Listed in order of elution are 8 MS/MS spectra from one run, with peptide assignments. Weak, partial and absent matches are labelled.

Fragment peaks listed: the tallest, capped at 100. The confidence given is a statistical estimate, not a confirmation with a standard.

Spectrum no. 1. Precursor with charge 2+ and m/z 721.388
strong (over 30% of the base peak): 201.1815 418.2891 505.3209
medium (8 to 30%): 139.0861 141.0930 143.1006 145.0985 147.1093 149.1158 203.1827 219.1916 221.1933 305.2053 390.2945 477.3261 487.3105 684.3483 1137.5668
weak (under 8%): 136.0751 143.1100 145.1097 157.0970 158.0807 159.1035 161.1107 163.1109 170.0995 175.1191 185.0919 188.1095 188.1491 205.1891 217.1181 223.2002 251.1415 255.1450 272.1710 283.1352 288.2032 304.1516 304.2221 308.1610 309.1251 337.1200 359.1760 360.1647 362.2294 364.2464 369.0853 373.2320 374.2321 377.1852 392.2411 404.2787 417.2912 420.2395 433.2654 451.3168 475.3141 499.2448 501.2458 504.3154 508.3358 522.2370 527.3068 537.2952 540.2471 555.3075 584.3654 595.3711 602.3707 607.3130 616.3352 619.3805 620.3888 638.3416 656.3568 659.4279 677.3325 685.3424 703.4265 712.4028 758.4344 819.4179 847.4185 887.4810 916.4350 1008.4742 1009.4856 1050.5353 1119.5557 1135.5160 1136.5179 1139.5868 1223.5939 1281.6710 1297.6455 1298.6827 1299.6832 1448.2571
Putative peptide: (+304.21)-SYEYSGK(+304.21)
Conf.: fairly high
Modified residues: an iTRAQ 8-plex tag on the N-terminus and an iTRAQ 8-plex tag on K7 | Cleavages seen: 6 of 6 | Termini: one end was not made by the enzyme
Annotation:
Imm-Y: 136.0751
a1: 364.2464
b1: 392.2411
y1: 451.3168
y2: 508.3358
a2: 527.3068
b2-H2O: 537.2952
b2: 555.3075
y3: 595.3711
a3: 656.3568
b3: 684.3483
y4: 758.4344
a4: 819.4179
b4: 847.4185
y5: 887.4810
b5-H2O: 916.4350
y6: 1050.5353

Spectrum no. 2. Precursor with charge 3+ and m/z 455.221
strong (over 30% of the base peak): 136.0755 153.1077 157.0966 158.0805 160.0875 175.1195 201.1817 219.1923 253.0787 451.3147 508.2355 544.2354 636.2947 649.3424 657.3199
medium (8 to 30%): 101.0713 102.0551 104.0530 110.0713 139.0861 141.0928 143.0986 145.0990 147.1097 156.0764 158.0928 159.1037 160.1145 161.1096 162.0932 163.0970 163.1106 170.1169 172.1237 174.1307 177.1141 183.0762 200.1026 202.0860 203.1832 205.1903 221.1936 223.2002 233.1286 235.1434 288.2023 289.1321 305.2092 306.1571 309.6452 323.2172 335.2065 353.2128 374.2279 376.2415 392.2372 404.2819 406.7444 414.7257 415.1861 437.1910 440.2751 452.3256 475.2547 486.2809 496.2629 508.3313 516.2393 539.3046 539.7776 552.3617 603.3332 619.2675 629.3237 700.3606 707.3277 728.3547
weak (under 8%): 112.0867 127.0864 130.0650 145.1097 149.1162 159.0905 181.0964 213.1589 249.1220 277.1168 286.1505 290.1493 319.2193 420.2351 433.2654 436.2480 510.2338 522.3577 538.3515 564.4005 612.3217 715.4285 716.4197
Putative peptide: REEELAQAMMR
Conf.: high
Modified residues: none | Cleavages seen: 7 of 10
Annotation:
Imm-Q: 101.0713
Imm-E: 102.0551
Imm-M: 104.0530
Imm-R-NH3: 112.0867
y1-NH3: 158.0928
y1: 175.1195
b2: 286.1505
y2-NH3: 289.1321
y2: 306.1571
y4: 508.2355
a4: 516.2393
b4: 544.2354
y5-NH3: 619.2675
a5: 629.3237
y5: 636.2947
b5: 657.3199
a6: 700.3606
y6: 707.3277
b6: 728.3547

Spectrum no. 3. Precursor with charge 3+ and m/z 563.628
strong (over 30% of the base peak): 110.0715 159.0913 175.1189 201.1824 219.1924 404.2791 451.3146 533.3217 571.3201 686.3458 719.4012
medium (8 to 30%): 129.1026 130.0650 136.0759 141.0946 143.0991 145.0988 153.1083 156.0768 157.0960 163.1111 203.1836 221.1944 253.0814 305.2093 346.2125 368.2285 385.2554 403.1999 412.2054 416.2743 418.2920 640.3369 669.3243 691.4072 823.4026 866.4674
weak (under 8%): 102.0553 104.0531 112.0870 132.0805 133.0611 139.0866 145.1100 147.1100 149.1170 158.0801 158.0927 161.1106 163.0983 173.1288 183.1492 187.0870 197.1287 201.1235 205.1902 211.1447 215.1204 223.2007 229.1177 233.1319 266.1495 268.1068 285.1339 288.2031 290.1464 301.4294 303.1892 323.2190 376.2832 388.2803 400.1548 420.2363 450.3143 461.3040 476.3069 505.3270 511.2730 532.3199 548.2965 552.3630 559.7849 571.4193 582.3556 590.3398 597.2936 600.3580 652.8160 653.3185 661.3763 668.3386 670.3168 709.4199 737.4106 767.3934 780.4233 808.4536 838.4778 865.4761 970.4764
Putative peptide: (+304.21)-VEWFHN(+0.98)GEPLR
Conf.: high
Modified residues: an iTRAQ 8-plex tag on the N-terminus and deamidation on N6 | Cleavages seen: 9 of 10
Annotation:
Imm-E: 102.0553
Imm-H: 110.0715
Imm-R-NH3: 112.0870
y1-NH3: 158.0927
Imm-W: 159.0913
y1: 175.1189
internal-PL-CO: 183.1492
internal-PL: 211.1447
internal-FH: 285.1339
y2: 288.2031
y3-NH3: 368.2285
a1: 376.2832
y3: 385.2554
y7-H2O++: 403.1999
b1: 404.2791
y7++: 412.2054
a2: 505.3270
b2: 533.3217
b6++: 559.7849
y5: 571.3201
b8++: 652.8160
b8++ isotope: 653.3185
y6-H2O: 668.3386
y6-NH3: 669.3243
y6: 686.3458
a3: 691.4072
b3: 719.4012
y7: 823.4026
a4: 838.4778
b4: 866.4674
y8: 970.4764

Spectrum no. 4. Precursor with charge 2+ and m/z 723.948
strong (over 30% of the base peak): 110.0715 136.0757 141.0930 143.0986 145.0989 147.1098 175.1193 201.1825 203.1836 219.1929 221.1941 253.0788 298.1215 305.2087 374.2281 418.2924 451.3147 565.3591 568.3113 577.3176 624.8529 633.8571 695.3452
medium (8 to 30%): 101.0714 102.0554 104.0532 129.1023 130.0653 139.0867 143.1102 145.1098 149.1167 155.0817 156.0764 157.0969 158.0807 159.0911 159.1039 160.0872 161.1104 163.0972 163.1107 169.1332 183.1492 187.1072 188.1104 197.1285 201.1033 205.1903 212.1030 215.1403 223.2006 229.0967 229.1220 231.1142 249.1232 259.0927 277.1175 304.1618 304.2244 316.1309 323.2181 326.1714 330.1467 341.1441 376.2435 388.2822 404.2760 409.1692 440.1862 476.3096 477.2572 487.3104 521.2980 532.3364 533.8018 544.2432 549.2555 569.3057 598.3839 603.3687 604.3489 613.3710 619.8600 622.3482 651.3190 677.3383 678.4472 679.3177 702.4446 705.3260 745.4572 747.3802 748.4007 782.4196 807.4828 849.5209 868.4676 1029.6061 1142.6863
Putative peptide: (+304.21)-INAVFFK(+304.21)
Conf.: medium
Annotation:
cleaved tag: 305.2087
b1: 418.2924
y1: 451.3147
b2: 532.3364
y2: 598.3839
b3: 603.3687
b4: 702.4446
y3: 745.4572
b5: 849.5209
y6: 1029.6061

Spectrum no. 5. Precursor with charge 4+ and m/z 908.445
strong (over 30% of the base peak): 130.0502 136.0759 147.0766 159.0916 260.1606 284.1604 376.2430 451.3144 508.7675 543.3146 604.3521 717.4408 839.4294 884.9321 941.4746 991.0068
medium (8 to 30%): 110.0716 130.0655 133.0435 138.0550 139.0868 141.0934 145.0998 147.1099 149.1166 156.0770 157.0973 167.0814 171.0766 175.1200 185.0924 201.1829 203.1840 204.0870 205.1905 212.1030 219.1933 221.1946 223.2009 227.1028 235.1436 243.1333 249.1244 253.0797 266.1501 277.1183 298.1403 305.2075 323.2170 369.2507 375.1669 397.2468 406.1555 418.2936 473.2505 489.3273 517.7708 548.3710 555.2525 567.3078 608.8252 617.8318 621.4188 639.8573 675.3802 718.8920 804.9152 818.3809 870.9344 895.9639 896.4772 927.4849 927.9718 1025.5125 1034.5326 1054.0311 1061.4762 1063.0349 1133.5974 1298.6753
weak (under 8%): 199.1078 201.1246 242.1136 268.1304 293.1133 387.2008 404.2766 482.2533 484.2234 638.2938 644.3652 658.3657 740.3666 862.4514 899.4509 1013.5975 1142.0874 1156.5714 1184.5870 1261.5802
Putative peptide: (+304.21)-AIDIPAQGHAASGDC(+57.02)IVSGWGTTSEGGSTPSVLQ
Conf.: high
Modified residues: an iTRAQ 8-plex tag on the N-terminus and carbamidomethylation on C15 | Cleavages seen: 19 of 33 | Termini: one end was not made by the enzyme
Annotation:
Imm-H: 110.0716
y1-NH3: 130.0502
Imm-C(cam): 133.0435
y1: 147.0766
internal-PS-CO: 157.0973
Imm-W: 159.0916
internal-PS-H2O: 167.0814
internal-PS: 185.0924
internal-TP: 199.1078
y2-NH3: 243.1333
y2: 260.1606
internal-PSV-H2O: 266.1501
internal-PSV: 284.1604
b1: 376.2430
internal-PSVL: 397.2468
b2: 489.3273
y5: 543.3146
b3: 604.3521
b10++: 639.8573
y6: 644.3652
b11++: 675.3802
b4: 717.4408
b12++: 718.8920
b14++: 804.9152
b15++: 884.9321
b16++: 941.4746
b17++: 991.0068
b7: 1013.5975
b18-H2O++: 1025.5125
b18++: 1034.5326
b19-H2O++: 1054.0311
b19++: 1063.0349
b21++: 1184.5870

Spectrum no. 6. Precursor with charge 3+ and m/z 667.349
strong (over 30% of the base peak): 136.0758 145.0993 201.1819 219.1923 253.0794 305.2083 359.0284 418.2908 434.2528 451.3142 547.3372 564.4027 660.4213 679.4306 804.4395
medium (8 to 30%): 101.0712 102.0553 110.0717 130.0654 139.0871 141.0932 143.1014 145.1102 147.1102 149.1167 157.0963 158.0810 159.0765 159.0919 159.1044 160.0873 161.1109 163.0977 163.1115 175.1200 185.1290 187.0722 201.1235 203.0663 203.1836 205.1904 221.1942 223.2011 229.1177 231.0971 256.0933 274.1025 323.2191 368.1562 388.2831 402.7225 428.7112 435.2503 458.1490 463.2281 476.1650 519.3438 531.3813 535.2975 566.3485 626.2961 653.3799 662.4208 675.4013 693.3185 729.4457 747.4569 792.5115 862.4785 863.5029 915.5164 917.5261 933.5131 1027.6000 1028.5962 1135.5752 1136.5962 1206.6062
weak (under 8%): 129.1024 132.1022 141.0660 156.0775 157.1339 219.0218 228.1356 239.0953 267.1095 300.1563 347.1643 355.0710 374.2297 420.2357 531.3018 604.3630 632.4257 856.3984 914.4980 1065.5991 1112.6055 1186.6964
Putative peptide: (+304.21)-ELQELVQYPVEHPD
Conf.: high
Modified residues: an iTRAQ 8-plex tag on the N-terminus | Cleavages seen: 8 of 13 | Termini: one end was not made by the enzyme
Annotation:
Imm-Q: 101.0712
Imm-E: 102.0553
Imm-H: 110.0717
Imm-Y: 136.0758
y2: 231.0971
y6++: 347.1643
y3: 368.1562
b1: 434.2528
internal-PVEH: 463.2281
a2: 519.3438
b2: 547.3372
b3: 675.4013
y6: 693.3185
b4: 804.4395
b5: 917.5261

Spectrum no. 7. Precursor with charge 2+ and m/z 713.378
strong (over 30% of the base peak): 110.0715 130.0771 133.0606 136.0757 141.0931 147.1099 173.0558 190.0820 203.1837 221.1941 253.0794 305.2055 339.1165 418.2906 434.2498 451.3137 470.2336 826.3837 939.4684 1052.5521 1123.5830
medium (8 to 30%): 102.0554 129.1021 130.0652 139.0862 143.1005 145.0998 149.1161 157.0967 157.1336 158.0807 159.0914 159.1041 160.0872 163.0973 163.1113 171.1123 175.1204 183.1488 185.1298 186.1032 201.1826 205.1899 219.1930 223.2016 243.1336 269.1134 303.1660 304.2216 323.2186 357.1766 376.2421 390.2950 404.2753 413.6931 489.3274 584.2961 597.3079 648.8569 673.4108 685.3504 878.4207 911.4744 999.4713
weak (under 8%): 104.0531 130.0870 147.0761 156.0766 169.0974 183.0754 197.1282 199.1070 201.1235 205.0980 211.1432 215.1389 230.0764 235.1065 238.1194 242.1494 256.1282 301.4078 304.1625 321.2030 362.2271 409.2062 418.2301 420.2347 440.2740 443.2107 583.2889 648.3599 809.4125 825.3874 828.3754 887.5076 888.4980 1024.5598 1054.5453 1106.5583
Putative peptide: (+304.21)-EYDNLLAIGN
Conf.: high
Modified residues: an iTRAQ 8-plex tag on the N-terminus | Cleavages seen: 8 of 9 | Termini: one end was not made by the enzyme
Annotation:
Imm-E: 102.0554
y1: 133.0606
Imm-Y: 136.0757
y2-NH3: 173.0558
y2: 190.0820
internal-AIG: 242.1494
y3: 303.1660
y4-NH3: 357.1766
b1: 434.2498
b2: 597.3079
b4: 826.3837
a5: 911.4744
b5: 939.4684
a6: 1024.5598
b6: 1052.5521
b7-NH3: 1106.5583
b7: 1123.5830

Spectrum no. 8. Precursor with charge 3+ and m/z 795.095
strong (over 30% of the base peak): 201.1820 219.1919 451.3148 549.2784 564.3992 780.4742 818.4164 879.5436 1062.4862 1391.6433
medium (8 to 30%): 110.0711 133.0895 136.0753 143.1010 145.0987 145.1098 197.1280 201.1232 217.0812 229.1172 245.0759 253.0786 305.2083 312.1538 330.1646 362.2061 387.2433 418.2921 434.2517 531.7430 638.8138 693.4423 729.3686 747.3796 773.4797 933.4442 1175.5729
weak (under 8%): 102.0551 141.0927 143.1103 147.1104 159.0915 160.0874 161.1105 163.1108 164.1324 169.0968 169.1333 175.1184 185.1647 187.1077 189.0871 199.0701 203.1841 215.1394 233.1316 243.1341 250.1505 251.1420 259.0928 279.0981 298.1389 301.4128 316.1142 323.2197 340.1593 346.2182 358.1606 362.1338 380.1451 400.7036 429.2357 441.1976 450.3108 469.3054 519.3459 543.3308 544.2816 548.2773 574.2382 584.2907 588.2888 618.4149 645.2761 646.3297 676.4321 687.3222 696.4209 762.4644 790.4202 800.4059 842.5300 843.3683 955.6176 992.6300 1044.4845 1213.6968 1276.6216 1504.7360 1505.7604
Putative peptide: (+304.21)-EDPTAN(+0.98)EITDIVSELK(+304.21)
Conf.: high
Modified residues: an iTRAQ 8-plex tag on the N-terminus, deamidation on N6 and an iTRAQ 8-plex tag on K16 | Cleavages seen: 15 of 15
Annotation:
Imm-E: 102.0551
internal-VS-H2O: 169.0968
internal-VS: 187.1077
internal-TD-CO: 189.0871
internal-IT-H2O: 197.1280
internal-TD-H2O: 199.0701
internal-DI-CO: 201.1232
internal-IT: 215.1394
internal-TD: 217.0812
internal-DI: 229.1172
internal-EI: 243.1341
internal-N(+0.98)E: 245.0759
internal-ITD-H2O: 312.1538
internal-AN(+0.98)E: 316.1142
internal-ITD: 330.1646
internal-N(+0.98)EI: 358.1606
internal-TDIV: 429.2357
b1: 434.2517
y1: 451.3148
b2: 549.2784
y2: 564.3992
b3: 646.3297
y3: 693.4423
b4-H2O: 729.3686
b4: 747.3796
y4-H2O: 762.4644
y4: 780.4742
a5: 790.4202
b5-H2O: 800.4059
b5: 818.4164
y5: 879.5436
b6: 933.4442
y6: 992.6300
b7-H2O: 1044.4845
b7: 1062.4862
b8: 1175.5729
b9: 1276.6216
b10: 1391.6433
b11: 1504.7360

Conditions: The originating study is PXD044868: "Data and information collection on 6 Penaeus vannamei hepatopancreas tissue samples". The biological material was derived from Penaeus vannamei. Conditions of this sample: material: hepatopancreas; treatment: white spot syndrome virus infection; time: 12 h post infection. The proteins were cleaved with trypsin. The mass spectrometer used for acquisition was Q Exactive HF.